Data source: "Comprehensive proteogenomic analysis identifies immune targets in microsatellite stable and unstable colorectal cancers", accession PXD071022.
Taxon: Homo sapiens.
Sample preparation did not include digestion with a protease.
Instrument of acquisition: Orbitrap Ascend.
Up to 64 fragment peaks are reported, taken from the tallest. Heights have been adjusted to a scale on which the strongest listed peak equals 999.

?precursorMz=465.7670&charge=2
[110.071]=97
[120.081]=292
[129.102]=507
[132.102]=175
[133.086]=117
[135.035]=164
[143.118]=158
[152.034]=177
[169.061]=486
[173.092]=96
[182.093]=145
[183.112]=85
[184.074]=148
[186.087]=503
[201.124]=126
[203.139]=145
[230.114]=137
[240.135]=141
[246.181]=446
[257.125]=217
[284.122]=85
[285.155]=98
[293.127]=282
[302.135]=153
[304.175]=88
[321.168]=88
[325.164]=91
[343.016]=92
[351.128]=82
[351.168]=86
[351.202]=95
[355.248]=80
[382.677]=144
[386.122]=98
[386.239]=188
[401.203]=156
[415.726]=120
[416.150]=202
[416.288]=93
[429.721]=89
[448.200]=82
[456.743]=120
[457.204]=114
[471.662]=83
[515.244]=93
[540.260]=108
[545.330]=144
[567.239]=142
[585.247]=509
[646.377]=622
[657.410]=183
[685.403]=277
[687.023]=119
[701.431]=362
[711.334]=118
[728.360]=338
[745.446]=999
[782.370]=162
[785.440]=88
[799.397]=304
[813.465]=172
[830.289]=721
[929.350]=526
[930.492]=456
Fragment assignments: 745.446 (y7), 646.377 (y6), 186.087 (b2), 169.061 (b2-NH3), 246.181 (y2), 401.203 (internal VTEA), 302.135 (internal TEA), 545.330 (y5), 285.155 (b3), 416.288 (y4), 515.244 (b5), 284.122 (internal TEA-H2O)
Candidates:
* GQVTEAVKV (99%)
Modified residues: none; Theoretical neutral mass: 929.5182 Da; Mass error: +1.3 ppm; Intensity explained: 28%; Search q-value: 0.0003; Protein match: Aldo-keto reductase family 1 member B1 (AKR1B1, P15121); Precursor neutral mass: 929.519 Da